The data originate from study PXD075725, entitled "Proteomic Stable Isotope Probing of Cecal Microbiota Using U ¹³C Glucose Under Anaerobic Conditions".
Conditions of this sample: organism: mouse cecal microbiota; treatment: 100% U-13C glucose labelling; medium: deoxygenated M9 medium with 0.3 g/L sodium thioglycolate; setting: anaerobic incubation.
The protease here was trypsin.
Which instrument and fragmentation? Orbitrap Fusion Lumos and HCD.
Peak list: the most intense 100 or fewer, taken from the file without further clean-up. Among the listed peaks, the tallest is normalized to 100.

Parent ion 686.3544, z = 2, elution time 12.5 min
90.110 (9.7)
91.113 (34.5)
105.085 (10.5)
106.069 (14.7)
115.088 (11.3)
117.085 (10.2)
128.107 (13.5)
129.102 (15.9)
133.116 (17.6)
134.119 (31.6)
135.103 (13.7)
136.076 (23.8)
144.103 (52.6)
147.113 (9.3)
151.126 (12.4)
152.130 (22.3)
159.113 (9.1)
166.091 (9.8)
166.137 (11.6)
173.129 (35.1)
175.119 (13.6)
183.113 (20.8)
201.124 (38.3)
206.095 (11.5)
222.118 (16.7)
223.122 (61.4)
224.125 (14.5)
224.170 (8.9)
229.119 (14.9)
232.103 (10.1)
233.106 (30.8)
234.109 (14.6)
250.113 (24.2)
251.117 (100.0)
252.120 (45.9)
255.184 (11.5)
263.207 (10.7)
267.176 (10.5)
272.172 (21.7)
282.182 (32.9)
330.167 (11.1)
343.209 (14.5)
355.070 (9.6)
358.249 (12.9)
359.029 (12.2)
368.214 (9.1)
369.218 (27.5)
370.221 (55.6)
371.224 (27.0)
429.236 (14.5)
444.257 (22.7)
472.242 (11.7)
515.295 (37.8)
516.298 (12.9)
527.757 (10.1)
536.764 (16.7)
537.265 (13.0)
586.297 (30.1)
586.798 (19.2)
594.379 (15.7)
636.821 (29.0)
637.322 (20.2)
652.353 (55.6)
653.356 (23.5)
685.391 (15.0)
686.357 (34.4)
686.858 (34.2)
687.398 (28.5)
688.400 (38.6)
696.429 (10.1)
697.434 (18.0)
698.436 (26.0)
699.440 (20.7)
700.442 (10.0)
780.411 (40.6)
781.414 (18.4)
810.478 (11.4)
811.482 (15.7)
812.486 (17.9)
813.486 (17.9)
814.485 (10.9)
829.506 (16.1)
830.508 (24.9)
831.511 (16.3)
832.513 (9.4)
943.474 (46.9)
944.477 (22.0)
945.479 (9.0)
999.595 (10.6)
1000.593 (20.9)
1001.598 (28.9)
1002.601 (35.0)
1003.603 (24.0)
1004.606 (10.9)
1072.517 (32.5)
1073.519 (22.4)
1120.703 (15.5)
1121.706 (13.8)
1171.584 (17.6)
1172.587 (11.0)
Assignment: VTVEYQHATAPR
Confidence: near certain
Mods: none
Molecular formula: C60H94N18O19
Calculated monoisotopic mass: 1370.6943 Da
Error: -0.0 ppm
Share of listed intensity explained: 38%
Bond coverage: 11 of 11
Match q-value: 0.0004
Residues whose order the peaks leave open: none
Fragment ions:
m/z 136.076: immonium Y
m/z 173.129: a2+
m/z 175.119: y1+
m/z 183.113: b2-H2O+
m/z 201.124: b2+
m/z 272.172: y2+
m/z 282.182: b3-H2O+
m/z 330.167: TVE internal
m/z 343.209: y3+
m/z 429.236: b4+
m/z 444.257: y4+
m/z 472.242: y8++
m/z 515.295: y5+
m/z 516.298: y5+ iso1
m/z 527.757: y9-H2O++
m/z 536.764: y9++
m/z 537.265: y9++ iso1
m/z 586.297: y10++
m/z 586.798: y10++ iso1
m/z 636.821: y11++
m/z 637.322: y11++ iso1
m/z 652.353: y6+
m/z 653.356: y6+ iso1
m/z 686.357: parent++
m/z 686.858: parent++ iso1
m/z 780.411: y7+
m/z 781.414: y7+ iso1
m/z 943.474: y8+
m/z 944.477: y8+ iso1
m/z 945.479: y8+ iso2
m/z 1072.517: y9+
m/z 1073.519: y9+ iso1
m/z 1171.584: y10+
m/z 1172.587: y10+ iso1